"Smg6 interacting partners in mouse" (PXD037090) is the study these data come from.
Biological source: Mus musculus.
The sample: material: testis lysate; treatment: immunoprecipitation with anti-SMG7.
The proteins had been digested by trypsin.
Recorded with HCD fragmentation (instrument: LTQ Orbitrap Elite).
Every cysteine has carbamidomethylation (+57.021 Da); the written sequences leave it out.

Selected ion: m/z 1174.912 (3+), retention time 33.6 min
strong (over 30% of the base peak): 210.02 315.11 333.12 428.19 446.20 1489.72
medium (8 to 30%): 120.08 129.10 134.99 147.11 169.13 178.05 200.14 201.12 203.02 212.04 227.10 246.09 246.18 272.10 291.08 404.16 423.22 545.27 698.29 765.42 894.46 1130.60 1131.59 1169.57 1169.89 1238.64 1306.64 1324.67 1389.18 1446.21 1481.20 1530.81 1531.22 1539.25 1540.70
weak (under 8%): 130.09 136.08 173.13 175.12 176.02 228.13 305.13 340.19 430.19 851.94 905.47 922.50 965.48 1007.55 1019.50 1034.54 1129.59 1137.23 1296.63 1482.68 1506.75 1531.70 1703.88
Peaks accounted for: 147.11 [y1 +K], 246.18 [y2 +V], 765.42 [y7], 894.46 [y8 +E], 1007.55 [y9 +L], 1130.60 [y19^2], 1238.64 [y21^2 +SE], 1324.67 [y23^2 +GD], 1389.18 [y24^2 +E], 1446.21 [y25^2 +N], 1489.72 [y26^2 +S], 1539.25 [y27^2 +V], 246.09 [b2 +(+43.01)-AM], 333.12 [b3 +S], 446.20 [b4 +L], 545.27 [b5 +V], 129.10 [y1-H2O], 130.09 [y1-NH3], 1481.20 [y26-NH3^2], 315.11 [b3-H2O], 428.19 [b4-H2O], 305.13 [a3], 173.13 [SL-CO internal], 200.14 [NL-CO internal], 201.12 [SL internal], 228.13 [NL internal], 430.19 [VSNE internal]
Assignment: (+43.01)-AMSLVSNEGDSEQNEIRNLQEKLESTMSLVK (low)